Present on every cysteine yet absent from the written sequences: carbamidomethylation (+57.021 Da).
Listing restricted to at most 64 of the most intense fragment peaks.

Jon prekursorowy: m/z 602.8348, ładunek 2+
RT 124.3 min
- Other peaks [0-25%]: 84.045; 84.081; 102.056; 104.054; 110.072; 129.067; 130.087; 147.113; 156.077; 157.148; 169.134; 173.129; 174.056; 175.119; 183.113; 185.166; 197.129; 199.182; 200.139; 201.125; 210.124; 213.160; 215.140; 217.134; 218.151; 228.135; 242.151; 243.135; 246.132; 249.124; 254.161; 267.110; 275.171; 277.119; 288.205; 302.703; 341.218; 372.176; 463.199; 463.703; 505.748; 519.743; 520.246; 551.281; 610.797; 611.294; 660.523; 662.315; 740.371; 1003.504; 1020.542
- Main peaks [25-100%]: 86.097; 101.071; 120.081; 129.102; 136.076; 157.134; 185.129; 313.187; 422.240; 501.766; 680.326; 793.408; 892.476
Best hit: ALQVLEEFGAK [99%]
Formula: C55H89N13O17
Bond coverage: 9 of 10
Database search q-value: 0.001
Protein match: Laminin-like protein lam-2 (lam-2, Q18823)
Taxon: Caenorhabditis elegans
Measured neutral mass: 1203.655 Da
Residues whose order the peaks leave open: A1-L2
Fragment matches:
- imm(E-H2O), 84.05
- imm(K-NH3), 84.08
- imm(L/I), 86.10
- imm(Q), 101.07
- imm(E), 102.06
- imm(F), 120.08
- internal GA, 129.07
- y1-H2O, 129.10
- y1-NH3, 130.09
- y1, 147.11
- a2, 157.13
- b2, 185.13
- internal VL-CO, 185.17
- y2-H2O, 200.14
- y2-NH3, 201.13
- internal VL, 213.16
- internal LE-CO, 215.14
- y2, 218.15
- internal QV, 228.14
- internal LQ, 242.15
- internal LE, 243.14
- internal EF-CO, 249.12
- y3, 275.17
- internal EF, 277.12
- b3, 313.19
- internal LQV, 341.22
- internal LEE, 372.18
- y4, 422.24
- y9-H2O 2+, 501.77
- y5, 551.28
- y6-H2O, 662.32
- y6, 680.33
- y7, 793.41
- y8, 892.48
- y9-NH3, 1003.50
- y9, 1020.54

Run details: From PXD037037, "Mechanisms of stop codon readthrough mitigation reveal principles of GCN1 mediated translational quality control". The study covers Caenorhabditis elegans and Homo sapiens. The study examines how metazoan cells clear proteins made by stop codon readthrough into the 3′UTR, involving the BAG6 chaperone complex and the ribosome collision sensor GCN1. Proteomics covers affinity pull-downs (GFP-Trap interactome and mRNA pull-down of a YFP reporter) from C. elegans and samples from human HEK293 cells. Peptides were generated by digestion with trypsin. Mass spectrometer: Q Exactive HF. Fragmentation method: HCD.